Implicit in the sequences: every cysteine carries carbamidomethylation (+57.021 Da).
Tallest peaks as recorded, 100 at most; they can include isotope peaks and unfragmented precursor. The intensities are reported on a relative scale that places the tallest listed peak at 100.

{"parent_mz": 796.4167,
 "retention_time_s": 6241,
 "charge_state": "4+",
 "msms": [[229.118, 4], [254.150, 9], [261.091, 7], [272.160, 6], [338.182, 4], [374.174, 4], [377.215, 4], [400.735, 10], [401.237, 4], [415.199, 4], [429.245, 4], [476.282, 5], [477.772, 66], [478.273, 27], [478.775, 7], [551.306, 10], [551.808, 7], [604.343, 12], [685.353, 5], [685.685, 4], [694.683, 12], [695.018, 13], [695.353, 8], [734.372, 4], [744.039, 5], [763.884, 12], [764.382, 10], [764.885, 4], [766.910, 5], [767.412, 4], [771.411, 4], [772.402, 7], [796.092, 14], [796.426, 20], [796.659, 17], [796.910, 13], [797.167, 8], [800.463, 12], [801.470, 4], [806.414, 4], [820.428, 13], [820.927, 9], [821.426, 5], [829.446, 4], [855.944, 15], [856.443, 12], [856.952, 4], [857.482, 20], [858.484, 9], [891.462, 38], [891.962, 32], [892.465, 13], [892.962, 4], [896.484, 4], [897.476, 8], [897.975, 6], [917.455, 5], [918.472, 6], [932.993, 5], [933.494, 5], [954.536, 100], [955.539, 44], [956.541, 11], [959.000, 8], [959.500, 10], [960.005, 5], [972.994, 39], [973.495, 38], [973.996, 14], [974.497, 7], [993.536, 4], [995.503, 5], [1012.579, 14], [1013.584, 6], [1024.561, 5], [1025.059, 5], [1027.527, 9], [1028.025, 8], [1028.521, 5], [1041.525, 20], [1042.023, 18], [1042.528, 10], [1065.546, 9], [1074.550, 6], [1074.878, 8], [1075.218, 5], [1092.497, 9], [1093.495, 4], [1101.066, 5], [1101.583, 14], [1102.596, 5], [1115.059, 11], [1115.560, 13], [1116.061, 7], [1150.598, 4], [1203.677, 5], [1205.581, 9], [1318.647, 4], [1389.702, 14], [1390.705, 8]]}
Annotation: y3+ +TTR (377.215); y4+ +V (476.282); y5+ +Q (604.343); y7+ +PV (800.463); y7++ (400.735); y8+ +G (857.482); y8++ (429.245); y9+ +P (954.536); y9++ (477.772); y10++ +F (551.306); y14++ (772.402); y16++ +HL (897.476); y17++ +A (932.993); b10+ (1092.497); b11+ +L (1205.581); b13+ +LA (1389.702); b14++ +H (763.884); b15++ +L (820.428); b16++ +A (855.944); b17++ +A (891.462); b18++ +Y (972.994); b19++ +H (1041.525); b19+++ (694.683); b20++ +F (1115.059); int. DL (229.118); int. GPV (254.150); int. SAL (272.160); y7++ iso1 (401.237); y9++ iso1 (478.273); y9++ iso2 (478.775); y10++ iso1 (551.808); b19+++ iso1 (695.018); b19+++ iso2 (695.353); b14++ iso1 (764.382); b14++ iso2 (764.885); y7+ iso1 (801.470); b15++ iso1 (820.927); b15++ iso2 (821.426); b16++ iso1 (856.443); b16++ iso2 (856.952); y8+ iso1 (858.484); b17++ iso1 (891.962); b17++ iso2 (892.465); b17++ iso3 (892.962); y16++ iso1 (897.975); y17++ iso1 (933.494); y9+ iso1 (955.539); y9+ iso2 (956.541); b18++ iso1 (973.495); b18++ iso2 (973.996); b18++ iso3 (974.497); b19++ iso1 (1042.023); b19++ iso2 (1042.528); b10+ iso1 (1093.495); b20++ iso1 (1115.560); b20++ iso2 (1116.061); b13+ iso1 (1390.705)
Best match: SADDLRFESALLAHLAAYHFPGPVQVTTR
Estimated probability: 0.99
Lower-ranked matches: nothing close
Mods: none | Theoretical neutral mass: 3181.6309 Da | Mass error: +2.1 ppm | Matched intensity: 74% | Cleavages seen: 16 of 28 | Protein: Homoserine kinase (thrB, Q1D9D0) | Residues: 57-85

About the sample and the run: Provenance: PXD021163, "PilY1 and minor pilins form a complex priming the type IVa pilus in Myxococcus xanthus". Origin (species): Myxococcus xanthus DK 1622. Recorded for this sample: strain: DK1622 derivative. Proteins were subjected to digestion with trypsin. Spectrometer: Q Exactive.